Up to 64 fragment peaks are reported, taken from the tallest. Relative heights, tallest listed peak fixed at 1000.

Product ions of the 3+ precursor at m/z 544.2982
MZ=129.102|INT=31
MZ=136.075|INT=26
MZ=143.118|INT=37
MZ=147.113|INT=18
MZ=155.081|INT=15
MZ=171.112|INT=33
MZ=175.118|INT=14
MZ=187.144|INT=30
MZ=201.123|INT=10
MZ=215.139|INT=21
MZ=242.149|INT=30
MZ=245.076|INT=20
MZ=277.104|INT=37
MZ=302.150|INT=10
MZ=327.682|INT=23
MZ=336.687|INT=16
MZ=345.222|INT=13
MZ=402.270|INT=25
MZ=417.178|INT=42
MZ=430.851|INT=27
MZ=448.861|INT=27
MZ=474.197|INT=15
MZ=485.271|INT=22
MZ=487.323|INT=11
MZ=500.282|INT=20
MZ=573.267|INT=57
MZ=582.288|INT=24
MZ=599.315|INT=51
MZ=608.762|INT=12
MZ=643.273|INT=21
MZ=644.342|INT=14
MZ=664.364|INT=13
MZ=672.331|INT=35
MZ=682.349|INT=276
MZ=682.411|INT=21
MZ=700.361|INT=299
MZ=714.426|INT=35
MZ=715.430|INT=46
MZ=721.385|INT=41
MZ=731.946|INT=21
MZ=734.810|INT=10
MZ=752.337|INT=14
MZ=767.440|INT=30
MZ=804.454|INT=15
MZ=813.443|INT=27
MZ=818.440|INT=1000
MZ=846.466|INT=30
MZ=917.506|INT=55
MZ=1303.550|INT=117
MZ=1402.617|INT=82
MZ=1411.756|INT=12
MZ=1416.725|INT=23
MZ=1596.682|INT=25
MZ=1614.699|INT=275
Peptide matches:
1) [Carbamidomethyl]-KAEVNTIPGFDGVVK - 0.40
2) KAE[Carbamidomethyl]VNTIPGFDGVVK - 0.20
3) K[Carbamidomethyl]AEVNTIPGFDGVVK - 0.10
Same sequence; the site is what is uncertain.
Neutral mass: 1629.873 Da
Peak annotations, assuming the first: 129.102 y1-H2O, 147.113 y1, 155.081 int. PG, 187.144 int. TI-CO, 215.139 int. TI, 302.150 int. PGF, 402.270 y4, 417.178 int. PGFD, 474.197 int. PGFDG, 485.271 b4, 573.267 int. PGFDGV, 582.288 b5-NH3, 599.315 b5, 664.364 y6, 682.349 b6-H2O, 700.361 b6, 721.385 y7, 813.443 b7, 818.440 y8

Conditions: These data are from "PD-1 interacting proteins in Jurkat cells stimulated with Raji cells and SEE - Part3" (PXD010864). Organism of origin: Homo sapiens. Conditions of this sample: strain: Jurkat T cells with Raji B cells; material: cell lysate; extract: Strep-Tactin affinity purification of PD-1 complexes. The digesting enzyme was trypsin. Note that the instrument was Orbitrap Fusion Lumos. These are deconvoluted peaks, so an ion of higher charge, the precursor included, can appear at its 1+ m/z.